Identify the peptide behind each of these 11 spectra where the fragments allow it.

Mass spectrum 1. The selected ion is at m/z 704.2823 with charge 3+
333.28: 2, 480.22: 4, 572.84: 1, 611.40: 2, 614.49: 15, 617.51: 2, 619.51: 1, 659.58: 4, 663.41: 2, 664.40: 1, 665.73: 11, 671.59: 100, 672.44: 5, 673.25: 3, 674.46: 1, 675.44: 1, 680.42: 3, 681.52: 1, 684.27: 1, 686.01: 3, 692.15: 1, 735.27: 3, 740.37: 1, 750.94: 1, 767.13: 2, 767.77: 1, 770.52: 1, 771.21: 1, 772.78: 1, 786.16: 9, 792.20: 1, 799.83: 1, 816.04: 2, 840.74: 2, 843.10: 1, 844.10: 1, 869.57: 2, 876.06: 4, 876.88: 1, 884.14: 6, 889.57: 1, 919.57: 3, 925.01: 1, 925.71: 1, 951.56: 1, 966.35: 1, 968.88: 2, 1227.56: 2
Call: [Acetyl]-S[Phospho]DTSEEIPNFEEMFASR [0.70]; else [Acetyl]-SDTS[Phospho]EEIPNFEEMFASR [0.20]; else [Acetyl]-SDT[Phospho]SEEIPNFEEMFASR [0.10]
Positional isomers that this scan does not fully resolve.
Measured neutral mass: 2109.825 Da
Marked peaks for the leading candidate:
333.28: y3
480.22: y4
614.49: y10^2
735.27: y12^2
884.14: b7
968.88: b16^2
786.16: b7-H3PO4
840.74: b14-H3PO4^2
671.59: parent-H3PO4^3

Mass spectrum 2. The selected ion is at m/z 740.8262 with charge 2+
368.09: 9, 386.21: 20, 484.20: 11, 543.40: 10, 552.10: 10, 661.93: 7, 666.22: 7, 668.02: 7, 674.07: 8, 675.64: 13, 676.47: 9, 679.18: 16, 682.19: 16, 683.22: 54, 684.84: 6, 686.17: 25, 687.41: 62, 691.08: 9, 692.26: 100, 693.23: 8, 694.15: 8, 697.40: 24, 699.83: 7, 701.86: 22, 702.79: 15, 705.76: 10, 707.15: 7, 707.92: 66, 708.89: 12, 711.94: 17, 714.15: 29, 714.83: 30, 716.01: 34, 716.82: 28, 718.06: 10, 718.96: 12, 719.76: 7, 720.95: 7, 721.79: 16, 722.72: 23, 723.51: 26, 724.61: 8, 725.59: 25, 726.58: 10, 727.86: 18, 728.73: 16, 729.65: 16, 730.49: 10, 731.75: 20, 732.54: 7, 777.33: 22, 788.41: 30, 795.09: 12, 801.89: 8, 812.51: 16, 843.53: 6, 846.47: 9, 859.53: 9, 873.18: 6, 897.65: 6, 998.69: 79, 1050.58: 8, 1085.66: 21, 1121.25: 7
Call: MS[Phospho]LAAHPAC[Carbamidomethyl]VSTR [0.90]
Mods: phosphorylation on S2 and carbamidomethylation on C9
Calculated mass: 1479.6364 Da
Mass error: +1.0 ppm
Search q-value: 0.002
Measured neutral mass: 1479.638 Da
Marked peaks:
998.69: y9
691.08: b6
788.41: b7
859.53: b8
692.26: parent-H3PO4^2
731.75: parent-H2O^2

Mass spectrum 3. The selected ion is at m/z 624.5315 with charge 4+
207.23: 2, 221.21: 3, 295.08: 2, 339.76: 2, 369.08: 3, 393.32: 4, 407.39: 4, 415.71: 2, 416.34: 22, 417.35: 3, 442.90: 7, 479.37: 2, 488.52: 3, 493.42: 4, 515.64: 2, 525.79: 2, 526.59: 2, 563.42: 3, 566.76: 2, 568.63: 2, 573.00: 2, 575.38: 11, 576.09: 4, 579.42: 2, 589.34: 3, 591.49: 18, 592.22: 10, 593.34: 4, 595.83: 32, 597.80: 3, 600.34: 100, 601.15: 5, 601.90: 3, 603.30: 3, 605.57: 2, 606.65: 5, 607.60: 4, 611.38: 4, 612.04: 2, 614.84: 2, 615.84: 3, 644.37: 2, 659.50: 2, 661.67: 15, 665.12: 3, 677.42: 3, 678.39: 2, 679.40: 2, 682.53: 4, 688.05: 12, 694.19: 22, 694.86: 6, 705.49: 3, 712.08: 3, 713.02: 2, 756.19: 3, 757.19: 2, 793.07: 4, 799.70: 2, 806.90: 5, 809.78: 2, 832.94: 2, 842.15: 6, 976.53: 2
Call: GRSDPYHATTGPLS[Phospho]PSKDC[Carbamidomethyl]GSPK [0.55]; else GRSDPYHATTGPLSPSKDC[Carbamidomethyl]GS[Phospho]PK [0.35]; else GRSDPYHATTGPLSPS[Phospho]KDC[Carbamidomethyl]GSPK [0.05]
Positional isomers that this scan does not fully resolve.
Measured neutral mass: 2494.097 Da
Marked peaks for the leading candidate:
705.49: y13^2
842.15: y16^2
694.19: y19^3
416.34: b4
793.07: y16-H3PO4^2
688.05: y19-H2O^3
712.08: b14-H3PO4^2
661.67: y18^3 or y19-H3PO4^3
600.34: parent-H3PO4^4
417.35: b4 iso1

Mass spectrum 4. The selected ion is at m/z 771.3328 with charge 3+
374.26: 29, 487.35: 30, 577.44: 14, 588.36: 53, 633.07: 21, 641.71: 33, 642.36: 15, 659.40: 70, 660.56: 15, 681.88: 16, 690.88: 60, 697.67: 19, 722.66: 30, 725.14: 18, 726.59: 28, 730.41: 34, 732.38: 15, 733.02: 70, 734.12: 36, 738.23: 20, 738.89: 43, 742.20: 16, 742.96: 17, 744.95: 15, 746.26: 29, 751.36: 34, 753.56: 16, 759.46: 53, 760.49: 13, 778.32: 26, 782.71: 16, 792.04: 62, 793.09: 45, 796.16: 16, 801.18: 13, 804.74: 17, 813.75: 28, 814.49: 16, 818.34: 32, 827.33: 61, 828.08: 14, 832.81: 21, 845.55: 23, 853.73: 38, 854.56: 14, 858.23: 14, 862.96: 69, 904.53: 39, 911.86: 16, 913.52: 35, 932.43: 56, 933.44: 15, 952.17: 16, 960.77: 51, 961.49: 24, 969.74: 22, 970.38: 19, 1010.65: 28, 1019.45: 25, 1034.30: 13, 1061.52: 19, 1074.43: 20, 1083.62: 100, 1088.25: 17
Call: TGS[Phospho]TSSKEDDYESDAATIVQK [0.30]; else TGSTS[Phospho]SKEDDYESDAATIVQK [0.25]; else TGSTSS[Phospho]KEDDYESDAATIVQK [0.20]; else T[Phospho]GSTSSKEDDYESDAATIVQK [0.15]; else something unlisted [0.10]
Positional isomers that this scan does not fully resolve.
Measured neutral mass: 2310.977 Da
Marked peaks for the leading candidate:
374.26: y3
487.35: y4
588.36: y5
659.40: y6
730.41: y7
845.55: y8
932.43: y9
1061.52: y10
858.23: b8
690.88: b12^2
792.04: b14^2
827.33: b15^2
862.96: b16^2
913.52: b17^2
1019.45: b19^2
1083.62: b20^2
577.44: b11-H3PO4^2
641.71: b12-H3PO4^2
681.88: b12-H2O^2
742.96: b14-H3PO4^2
778.32: b15-H3PO4^2
1074.43: b20-H2O^2
738.89: parent-H3PO4^3
660.56: y6 iso1
933.44: y9 iso1

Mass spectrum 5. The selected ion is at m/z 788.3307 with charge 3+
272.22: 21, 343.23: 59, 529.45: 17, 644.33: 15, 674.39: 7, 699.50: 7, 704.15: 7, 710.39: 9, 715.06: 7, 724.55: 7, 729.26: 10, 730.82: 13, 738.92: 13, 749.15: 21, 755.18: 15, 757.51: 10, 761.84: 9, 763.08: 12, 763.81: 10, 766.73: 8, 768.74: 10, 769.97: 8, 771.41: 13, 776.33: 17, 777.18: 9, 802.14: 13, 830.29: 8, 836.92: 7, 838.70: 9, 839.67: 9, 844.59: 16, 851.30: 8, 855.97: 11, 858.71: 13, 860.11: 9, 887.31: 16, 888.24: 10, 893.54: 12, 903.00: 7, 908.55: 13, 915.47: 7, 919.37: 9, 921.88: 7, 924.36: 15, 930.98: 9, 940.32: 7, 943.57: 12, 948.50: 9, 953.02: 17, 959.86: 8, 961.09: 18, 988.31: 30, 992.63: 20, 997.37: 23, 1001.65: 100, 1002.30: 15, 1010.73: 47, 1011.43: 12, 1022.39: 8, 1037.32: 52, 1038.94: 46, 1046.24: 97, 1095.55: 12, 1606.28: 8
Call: [Acetyl]-MLTDSGGGGTS[Phospho]FEEDLDSVAPR [0.95]; else [Acetyl]-MLTDSGGGGT[Phospho]SFEEDLDSVAPR [0.05]
Positional isomers that this scan does not fully resolve.
Mods: acetylation on the N-terminus and phosphorylation on S11
Calculated mass: 2361.9672 Da
Mass error: +1.3 ppm
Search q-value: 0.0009
Measured neutral mass: 2361.970 Da
Marked peaks for the leading candidate:
272.22: y2
343.23: y3
529.45: y5
644.33: y6
757.51: y7
1001.65: y9
802.14: y14^2
830.29: y15^2
858.71: y16^2
887.31: y17^2
930.98: y18^2
988.31: y19^2
1038.94: y20^2
1095.55: y21^2
919.37: b10
1010.73: b19^2
724.55: y13-H3PO4^2
838.70: y17-H3PO4^2
921.88: y18-H2O^2
755.18: b15-H3PO4^2
851.30: b16-H2O^2
997.37: b20-H3PO4^2
1037.32: b20-H2O^2
1046.24: b21-H3PO4^2 or b20^2

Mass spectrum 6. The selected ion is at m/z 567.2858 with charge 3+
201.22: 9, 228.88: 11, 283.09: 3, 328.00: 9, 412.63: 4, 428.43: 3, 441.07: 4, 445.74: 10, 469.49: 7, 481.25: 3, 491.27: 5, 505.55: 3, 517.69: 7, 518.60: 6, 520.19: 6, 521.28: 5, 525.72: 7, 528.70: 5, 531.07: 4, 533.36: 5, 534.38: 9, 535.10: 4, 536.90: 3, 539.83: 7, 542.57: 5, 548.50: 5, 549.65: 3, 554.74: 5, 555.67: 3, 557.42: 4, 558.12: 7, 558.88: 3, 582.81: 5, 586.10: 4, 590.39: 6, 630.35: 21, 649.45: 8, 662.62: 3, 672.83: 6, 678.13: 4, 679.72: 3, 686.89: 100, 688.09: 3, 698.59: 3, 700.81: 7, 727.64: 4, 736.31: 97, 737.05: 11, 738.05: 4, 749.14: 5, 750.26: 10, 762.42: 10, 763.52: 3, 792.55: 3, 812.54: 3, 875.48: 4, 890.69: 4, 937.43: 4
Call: DLVLANLASPSS[Phospho]PAHK [0.50]; else DLVLANLAS[Phospho]PSSPAHK [0.30]; else DLVLANLASPS[Phospho]SPAHK [0.05]
Positional isomers that this scan does not fully resolve.
Measured neutral mass: 1698.836 Da
Marked peaks for the leading candidate:
445.74: y8^2
481.25: y9^2
630.35: y12^2
686.89: y13^2
736.31: y14^2
228.88: b2
328.00: b3
201.22: a2

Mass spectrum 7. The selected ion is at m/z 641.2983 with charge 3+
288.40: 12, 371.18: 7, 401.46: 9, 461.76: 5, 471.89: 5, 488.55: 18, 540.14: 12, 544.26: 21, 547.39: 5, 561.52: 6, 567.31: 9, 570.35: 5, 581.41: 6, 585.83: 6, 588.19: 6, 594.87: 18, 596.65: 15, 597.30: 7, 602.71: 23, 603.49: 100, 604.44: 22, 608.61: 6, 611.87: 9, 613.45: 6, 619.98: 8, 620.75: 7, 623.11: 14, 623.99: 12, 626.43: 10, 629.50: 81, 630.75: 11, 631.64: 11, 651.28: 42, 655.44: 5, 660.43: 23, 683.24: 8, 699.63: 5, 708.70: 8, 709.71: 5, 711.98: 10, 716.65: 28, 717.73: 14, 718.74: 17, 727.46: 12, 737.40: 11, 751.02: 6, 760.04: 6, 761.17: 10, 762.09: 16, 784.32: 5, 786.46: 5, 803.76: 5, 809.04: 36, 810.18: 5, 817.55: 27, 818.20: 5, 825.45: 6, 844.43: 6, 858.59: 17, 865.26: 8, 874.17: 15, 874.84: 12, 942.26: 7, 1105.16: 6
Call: TSS[Phospho]IADEGTYTLDSILR [0.45]; else TS[Phospho]SIADEGTYTLDSILR [0.40]; else T[Phospho]SSIADEGTYTLDSILR [0.15]
Positional isomers that this scan does not fully resolve.
Measured neutral mass: 1920.873 Da
Marked peaks for the leading candidate:
288.40: y2
401.46: y3
488.55: y4
603.49: y5
716.65: y6
817.55: y7
727.46: y13^2
655.44: b6
471.89: b9^2
660.43: b12^2
818.20: b15^2
874.84: b16^2
699.63: y6-NH3
718.74: y13-H2O^2
844.43: b9-H3PO4
594.87: b11-H2O^2
651.28: b12-H2O^2
809.04: b15-H2O^2
825.45: b16-H3PO4^2
604.44: y5 iso1
717.73: y6 iso1

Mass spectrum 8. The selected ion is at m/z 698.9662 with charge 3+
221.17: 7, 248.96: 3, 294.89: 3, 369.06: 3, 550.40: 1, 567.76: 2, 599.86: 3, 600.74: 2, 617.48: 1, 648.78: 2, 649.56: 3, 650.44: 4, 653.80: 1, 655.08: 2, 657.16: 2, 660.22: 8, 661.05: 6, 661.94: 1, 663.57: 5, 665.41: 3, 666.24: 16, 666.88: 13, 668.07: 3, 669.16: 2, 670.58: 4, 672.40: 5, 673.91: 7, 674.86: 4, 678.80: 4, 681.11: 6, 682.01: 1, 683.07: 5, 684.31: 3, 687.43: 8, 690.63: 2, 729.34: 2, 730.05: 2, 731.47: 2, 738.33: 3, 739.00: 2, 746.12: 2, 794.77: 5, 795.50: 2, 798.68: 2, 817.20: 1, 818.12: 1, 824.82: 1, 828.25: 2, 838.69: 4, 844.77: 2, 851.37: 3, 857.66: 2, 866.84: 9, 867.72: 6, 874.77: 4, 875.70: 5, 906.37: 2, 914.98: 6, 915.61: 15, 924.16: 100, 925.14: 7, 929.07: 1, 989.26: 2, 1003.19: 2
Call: TFNGSIELC[Carbamidomethyl]RADSDS[Phospho]SQK [0.40]; else TFNGSIELC[Carbamidomethyl]RADS[Phospho]DSSQK [0.30]; else TFNGSIELC[Carbamidomethyl]RADSDSS[Phospho]QK [0.30]
Positional isomers that this scan does not fully resolve.
Measured neutral mass: 2093.877 Da
Marked peaks for the leading candidate:
738.33: y12^2
794.77: y13^2
866.84: y15^2
924.16: y16^2
828.25: y7-H2O
221.17: a2
666.24: parent-H3PO4^3

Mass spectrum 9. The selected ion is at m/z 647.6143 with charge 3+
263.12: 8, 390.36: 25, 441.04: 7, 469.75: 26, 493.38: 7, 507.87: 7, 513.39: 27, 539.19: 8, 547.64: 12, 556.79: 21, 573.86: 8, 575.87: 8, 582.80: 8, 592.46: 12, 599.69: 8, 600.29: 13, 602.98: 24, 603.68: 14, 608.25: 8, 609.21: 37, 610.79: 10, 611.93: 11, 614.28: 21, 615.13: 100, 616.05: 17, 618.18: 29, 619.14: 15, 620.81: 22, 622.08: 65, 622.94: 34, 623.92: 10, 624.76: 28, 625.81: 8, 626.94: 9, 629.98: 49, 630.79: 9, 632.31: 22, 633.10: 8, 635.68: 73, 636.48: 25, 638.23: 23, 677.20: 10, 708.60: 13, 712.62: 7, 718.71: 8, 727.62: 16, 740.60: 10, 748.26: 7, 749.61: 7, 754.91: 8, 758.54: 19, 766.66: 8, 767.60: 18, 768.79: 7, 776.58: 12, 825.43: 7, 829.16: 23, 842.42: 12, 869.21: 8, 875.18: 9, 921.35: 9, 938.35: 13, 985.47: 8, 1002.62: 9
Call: SRS[Phospho]FSLASSGNS[Phospho]PISQR [0.55]; else SRSFS[Phospho]LASSGNS[Phospho]PISQR [0.30]; else S[Phospho]RSFSLASSGNS[Phospho]PISQR [0.15]
Positional isomers that this scan does not fully resolve.
Measured neutral mass: 1939.821 Da
Marked peaks for the leading candidate:
390.36: y3
469.75: y8^2
513.39: y9^2
556.79: y10^2
592.46: y11^2
758.54: b6
776.58: b14^2
749.61: y6-H2O
507.87: y10-H3PO4^2
493.38: b9-H2O^2
539.19: b11-H3PO4^2
727.62: b14-H3PO4^2
875.18: b16-H2O^2
600.29: y5 or y12-H3PO4^2
767.60: y6 or b14-H2O^2
615.13: parent-H3PO4^3

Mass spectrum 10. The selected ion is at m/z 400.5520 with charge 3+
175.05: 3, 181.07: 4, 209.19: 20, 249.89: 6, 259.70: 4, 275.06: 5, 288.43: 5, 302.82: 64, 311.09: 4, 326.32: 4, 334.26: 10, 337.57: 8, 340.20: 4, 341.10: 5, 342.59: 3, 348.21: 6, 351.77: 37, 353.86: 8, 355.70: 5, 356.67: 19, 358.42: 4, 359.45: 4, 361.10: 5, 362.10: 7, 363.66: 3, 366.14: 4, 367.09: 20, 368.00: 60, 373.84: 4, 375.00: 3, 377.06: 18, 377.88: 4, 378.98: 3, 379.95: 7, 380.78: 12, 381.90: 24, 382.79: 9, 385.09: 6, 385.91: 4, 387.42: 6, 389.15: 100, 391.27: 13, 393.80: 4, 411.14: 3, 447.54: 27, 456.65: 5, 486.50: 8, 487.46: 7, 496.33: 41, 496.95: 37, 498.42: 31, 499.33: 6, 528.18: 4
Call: AHGLRS[Phospho]PLLR [0.90]
Mods: phosphorylation on S6
Calculated mass: 1198.6336 Da
Mass error: +0.5 ppm
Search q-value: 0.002
Measured neutral mass: 1198.634 Da
Marked peaks:
175.05: y1
498.42: y4
496.33: y8^2
377.06: y9^3
209.19: b2
351.77: b6^2
302.82: b6-H3PO4^2
391.27: b7-H2O^2
447.54: y8-H3PO4^2 or b8-H2O^2
368.00: parent-H3PO4^3
499.33: y4 iso1

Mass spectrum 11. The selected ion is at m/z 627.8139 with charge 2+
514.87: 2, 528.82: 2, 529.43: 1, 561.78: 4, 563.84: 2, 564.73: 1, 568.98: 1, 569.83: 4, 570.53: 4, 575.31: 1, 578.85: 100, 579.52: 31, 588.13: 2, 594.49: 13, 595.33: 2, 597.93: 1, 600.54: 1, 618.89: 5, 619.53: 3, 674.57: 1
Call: KRS[Phospho]EGLSLER [0.45]; else KRSEGLS[Phospho]LER [0.15]; else something unlisted [0.40]
Positional isomers that this scan does not fully resolve.
Measured neutral mass: 1253.613 Da
Marked peaks for the leading candidate:
578.85: parent-H3PO4^2
618.89: parent-H2O^2

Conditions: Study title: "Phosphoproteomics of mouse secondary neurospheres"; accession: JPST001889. This one is from Mus musculus. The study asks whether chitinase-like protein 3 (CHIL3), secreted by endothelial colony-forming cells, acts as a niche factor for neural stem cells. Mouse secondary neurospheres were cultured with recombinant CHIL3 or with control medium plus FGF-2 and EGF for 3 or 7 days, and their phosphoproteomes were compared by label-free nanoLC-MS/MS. Protease: trypsin. Acquisition instrument: LTQ Orbitrap. Fragment m/z values are accurate only to about 0.5.